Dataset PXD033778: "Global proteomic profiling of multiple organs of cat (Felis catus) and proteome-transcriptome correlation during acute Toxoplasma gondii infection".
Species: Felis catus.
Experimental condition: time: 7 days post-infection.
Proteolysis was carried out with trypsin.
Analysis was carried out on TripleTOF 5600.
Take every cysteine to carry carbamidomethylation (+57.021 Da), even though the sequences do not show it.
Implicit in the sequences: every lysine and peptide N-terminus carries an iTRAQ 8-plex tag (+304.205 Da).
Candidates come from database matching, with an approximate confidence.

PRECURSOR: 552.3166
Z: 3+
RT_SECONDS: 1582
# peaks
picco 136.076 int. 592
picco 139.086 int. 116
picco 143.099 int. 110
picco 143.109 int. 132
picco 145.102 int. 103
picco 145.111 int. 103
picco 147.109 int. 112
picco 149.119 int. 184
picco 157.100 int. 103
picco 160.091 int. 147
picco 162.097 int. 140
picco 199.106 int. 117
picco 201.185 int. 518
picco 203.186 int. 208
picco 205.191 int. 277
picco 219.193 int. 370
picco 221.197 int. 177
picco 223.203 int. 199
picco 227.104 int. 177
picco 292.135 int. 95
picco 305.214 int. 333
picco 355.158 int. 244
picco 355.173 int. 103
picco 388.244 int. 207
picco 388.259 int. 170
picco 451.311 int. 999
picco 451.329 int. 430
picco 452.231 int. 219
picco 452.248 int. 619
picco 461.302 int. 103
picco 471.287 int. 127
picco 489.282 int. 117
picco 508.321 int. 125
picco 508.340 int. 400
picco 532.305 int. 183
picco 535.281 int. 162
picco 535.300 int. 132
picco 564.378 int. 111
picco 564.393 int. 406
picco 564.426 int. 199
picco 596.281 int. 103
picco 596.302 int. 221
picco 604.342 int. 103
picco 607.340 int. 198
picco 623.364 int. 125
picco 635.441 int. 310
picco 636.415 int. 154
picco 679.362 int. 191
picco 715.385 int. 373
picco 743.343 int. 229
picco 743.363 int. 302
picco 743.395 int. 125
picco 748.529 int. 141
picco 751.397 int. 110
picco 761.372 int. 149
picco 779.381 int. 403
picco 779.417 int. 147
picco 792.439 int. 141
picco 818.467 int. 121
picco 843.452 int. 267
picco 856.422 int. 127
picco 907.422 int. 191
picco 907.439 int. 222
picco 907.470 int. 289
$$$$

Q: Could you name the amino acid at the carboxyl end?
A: K, lysine.

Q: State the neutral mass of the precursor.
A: 1653.928 Da [(m/z − 1.00728) × 3].

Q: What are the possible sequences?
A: M(+15.99)TPEQLAIK
Conf.: 90%

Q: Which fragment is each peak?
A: internal-PEQ = 355.158 | y1 = 451.311 | b1 = 452.248 | b2-H2O = 535.281 | y2 = 564.393 | y3 = 635.441 | b4-CH4SO = 715.385 | y4 = 748.529 | b4-H2O = 761.372 | b4 = 779.381 | b5 = 907.439

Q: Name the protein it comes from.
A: MPN domain-containing protein (PSMD14, A0ABI7Y6G0), residues 281 to 289.